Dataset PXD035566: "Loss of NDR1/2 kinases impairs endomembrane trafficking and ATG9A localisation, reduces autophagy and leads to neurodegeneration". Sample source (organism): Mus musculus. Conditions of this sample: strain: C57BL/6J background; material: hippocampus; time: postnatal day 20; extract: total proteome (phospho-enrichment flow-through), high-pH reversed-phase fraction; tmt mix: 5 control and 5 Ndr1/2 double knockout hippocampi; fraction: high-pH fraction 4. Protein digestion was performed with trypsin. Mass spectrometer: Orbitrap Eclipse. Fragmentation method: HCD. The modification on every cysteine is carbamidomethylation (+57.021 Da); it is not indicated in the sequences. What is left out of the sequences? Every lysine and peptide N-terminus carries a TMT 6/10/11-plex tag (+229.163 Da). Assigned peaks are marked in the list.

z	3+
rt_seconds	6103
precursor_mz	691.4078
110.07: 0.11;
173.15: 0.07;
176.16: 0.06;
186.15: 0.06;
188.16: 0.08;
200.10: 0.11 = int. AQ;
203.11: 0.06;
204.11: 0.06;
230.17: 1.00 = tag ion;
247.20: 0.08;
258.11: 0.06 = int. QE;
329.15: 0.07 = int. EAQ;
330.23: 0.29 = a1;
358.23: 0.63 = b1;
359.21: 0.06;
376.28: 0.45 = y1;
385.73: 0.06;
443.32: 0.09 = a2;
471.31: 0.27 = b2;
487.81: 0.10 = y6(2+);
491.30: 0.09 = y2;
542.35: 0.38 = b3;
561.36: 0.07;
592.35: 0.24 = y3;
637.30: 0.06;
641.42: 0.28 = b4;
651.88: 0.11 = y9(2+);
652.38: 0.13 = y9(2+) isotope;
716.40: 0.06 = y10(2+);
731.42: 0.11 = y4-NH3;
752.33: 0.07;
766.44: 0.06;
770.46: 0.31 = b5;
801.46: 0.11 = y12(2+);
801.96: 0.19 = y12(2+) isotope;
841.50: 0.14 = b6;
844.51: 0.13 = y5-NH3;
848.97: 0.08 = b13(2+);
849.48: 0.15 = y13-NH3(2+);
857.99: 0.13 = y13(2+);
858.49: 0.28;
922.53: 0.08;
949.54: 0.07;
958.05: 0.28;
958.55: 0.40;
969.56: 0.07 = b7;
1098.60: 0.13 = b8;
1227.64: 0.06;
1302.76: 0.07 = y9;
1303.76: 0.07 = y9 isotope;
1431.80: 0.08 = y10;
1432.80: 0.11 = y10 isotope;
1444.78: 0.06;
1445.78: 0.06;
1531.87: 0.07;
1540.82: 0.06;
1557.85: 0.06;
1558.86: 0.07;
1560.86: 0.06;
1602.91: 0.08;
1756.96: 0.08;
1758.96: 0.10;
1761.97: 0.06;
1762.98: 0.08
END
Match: QIAVEAQEILRTDK
Confidence: 0.99
Intensity explained: 68%
Bonds covered: 11 of 13
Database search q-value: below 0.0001
Protein's organism: Mus musculus